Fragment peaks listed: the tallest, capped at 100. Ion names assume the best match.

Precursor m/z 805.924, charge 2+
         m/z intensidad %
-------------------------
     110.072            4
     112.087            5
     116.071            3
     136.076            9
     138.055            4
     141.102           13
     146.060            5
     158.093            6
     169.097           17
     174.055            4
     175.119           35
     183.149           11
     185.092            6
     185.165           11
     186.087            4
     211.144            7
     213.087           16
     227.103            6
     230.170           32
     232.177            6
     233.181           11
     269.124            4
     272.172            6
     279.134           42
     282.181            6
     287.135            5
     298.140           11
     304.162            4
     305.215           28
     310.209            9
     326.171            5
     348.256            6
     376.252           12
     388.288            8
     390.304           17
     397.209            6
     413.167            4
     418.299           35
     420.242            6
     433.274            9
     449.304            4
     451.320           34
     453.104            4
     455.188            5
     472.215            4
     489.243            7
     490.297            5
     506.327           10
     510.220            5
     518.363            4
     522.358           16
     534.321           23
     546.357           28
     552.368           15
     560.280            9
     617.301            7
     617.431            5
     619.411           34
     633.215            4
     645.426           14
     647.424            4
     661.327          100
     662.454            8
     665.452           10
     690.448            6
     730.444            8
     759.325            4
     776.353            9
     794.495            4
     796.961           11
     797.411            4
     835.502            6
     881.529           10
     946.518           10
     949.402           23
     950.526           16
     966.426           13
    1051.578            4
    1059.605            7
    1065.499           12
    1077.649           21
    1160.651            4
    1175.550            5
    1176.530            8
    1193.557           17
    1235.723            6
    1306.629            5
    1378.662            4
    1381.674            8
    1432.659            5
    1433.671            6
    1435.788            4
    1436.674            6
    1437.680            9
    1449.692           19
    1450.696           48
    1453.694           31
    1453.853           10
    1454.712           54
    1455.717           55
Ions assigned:
- 175.119: y(1) +R
- 304.162: y(2) +E
- 489.243: y(4) +GQ
- 560.280: y(5) +A
- 661.327: y(6) +T
- 776.353: y(7) +D
- 966.426: y(8) +W[Trp->Kynurenin]
- 1065.499: y(9) +V
- 1193.557: y(10) +Q
- 418.299: b(1) +[TMTpro]-L
- 546.357: b(2) +Q
- 645.426: b(3) +V
- 835.502: b(4) +W[Trp->Kynurenin]
- 950.526: b(5) +D
- 1051.578: b(6) +T
- 158.093: y(1)-NH3
- 287.135: y(2)-NH3
- 472.215: y(4)-NH3
- 759.325: y(7)-NH3
- 949.402: y(8)-NH3
- 1175.550: y(10)-H2O
- 1176.530: y(10)-NH3
- 390.304: a(1)
- 518.363: a(2)
- 617.431: a(3)
- 797.411: precursor-NH3^2
- 112.087: imm(R-NH3)
- 305.215: intact tag
Sequence: [TMTpro]-LQVW[Trp->Kynurenin]DTAGQER
Confidence: very likely
PTMs: a TMTpro tag on the N-terminus and oxidation to kynurenine on W4
Share of listed intensity explained: 34%
Bonds covered: 9 of 10
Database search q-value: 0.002
Source protein: Ras-related protein Rab-13 (RAB13, P51153)
Protein positions: 59-69
Measured neutral mass: 1609.833 Da
Order not shown by the fragments: G8-Q9

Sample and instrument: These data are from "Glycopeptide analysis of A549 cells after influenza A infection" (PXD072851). Recorded for this sample: organism: Homo sapiens; influenza A virus; strain: A549; material: cells; fraction: F14. Digestion of the proteins employed trypsin. Frag. method: HCD.